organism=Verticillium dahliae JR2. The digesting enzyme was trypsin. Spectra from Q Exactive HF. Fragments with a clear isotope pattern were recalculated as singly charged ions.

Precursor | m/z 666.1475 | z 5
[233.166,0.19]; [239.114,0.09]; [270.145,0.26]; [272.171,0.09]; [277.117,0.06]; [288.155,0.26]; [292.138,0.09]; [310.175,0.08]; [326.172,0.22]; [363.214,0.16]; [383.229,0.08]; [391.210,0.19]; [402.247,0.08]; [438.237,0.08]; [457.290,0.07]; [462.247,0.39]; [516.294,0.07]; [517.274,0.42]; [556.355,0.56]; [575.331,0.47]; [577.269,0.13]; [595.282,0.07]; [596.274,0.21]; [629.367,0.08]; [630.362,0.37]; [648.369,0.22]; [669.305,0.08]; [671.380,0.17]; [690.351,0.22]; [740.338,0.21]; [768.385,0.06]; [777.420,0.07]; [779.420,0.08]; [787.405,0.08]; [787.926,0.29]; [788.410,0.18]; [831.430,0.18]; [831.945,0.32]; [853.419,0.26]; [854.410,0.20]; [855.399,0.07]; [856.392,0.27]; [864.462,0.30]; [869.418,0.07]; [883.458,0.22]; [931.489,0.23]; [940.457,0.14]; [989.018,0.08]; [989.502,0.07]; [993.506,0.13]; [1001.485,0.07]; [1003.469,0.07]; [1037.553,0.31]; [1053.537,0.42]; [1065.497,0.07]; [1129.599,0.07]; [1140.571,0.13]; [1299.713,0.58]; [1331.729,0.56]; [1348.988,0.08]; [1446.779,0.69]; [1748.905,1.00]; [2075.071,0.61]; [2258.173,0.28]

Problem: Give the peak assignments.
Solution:
272.171,y2
457.290,y4
556.355,y5
671.380,y6
883.458,y8
1299.713,y11
1446.779,y12
787.926,y13^2
831.430,y14^2
1748.905,y15
931.489,y16^2
989.018,y17^2
1037.553,y18^2
2258.173,y20
1129.599,y20^2
288.155,b3
1140.571,b11
768.385,y7-H2O
779.420,y13-NH3^2
270.145,b3-H2O
383.229,b4-H2O
292.138,int(PGH)
326.172,int(LPD)
391.210,int(PGHV)
462.247,int(PGHVA)
575.331,int(PGHVAL)

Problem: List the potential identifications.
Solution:
  SLSLYDPGHVALPDLSSQFFLRPDDVGKPR [0.99]

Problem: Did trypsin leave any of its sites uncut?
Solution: Zero.

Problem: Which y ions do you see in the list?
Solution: y2, y4, y5, y6, y8, y11, y12, y13, y14, y15, y16, y17, y18 and y20.

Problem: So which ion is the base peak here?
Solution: m/z 1748.905 is identified as y15, representing the last 15 residues (SSQFFLRPDDVGKPR), charge 1+.